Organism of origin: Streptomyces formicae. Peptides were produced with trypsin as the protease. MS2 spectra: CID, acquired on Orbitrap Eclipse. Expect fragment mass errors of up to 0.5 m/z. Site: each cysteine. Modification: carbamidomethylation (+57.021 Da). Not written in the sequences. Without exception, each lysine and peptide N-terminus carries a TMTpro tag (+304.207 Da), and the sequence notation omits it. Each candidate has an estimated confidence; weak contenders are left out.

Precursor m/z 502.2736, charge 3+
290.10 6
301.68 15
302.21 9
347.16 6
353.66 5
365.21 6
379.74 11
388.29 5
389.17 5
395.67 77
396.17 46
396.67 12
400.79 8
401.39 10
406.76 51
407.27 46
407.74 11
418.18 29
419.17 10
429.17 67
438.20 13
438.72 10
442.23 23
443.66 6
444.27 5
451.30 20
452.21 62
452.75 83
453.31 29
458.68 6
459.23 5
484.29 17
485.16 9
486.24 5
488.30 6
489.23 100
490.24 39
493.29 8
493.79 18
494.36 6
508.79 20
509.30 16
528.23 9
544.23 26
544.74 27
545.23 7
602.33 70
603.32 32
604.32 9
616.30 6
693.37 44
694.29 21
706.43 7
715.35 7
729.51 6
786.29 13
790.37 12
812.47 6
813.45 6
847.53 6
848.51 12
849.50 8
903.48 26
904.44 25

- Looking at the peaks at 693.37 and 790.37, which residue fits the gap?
  The spacing comes out at 97.00. That corresponds to proline (P), residue mass 97.05.

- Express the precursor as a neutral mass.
  A neutral mass of 1503.799 Da follows from (m/z − 1.00728) × 3.

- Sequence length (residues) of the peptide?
  Peptide length = 10 residues.

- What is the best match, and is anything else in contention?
  SWDPLLAQDR
Confidence: 99%

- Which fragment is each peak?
  y2 = 290.10 | y3 = 418.18 | y4 = 489.23 | y5 = 602.33 | y5^2 = 301.68 | y6 = 715.35 | y7 = 812.47 | y7^2 = 406.76 | b3 = 693.37 | b4 = 790.37 | b5 = 903.48 | b5^2 = 452.21 | b6^2 = 508.79 | b7^2 = 544.23 | y3 13C = 419.17 | y4 13C = 490.24 | y5 13C = 603.32 | b3 13C = 694.29

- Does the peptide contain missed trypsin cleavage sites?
  No missed sites.

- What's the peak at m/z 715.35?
  Identity of m/z 715.35: y6 - the last 6 residues (LLAQDR), charge 1+.

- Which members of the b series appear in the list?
  b3, b4, b5, b6 and b7.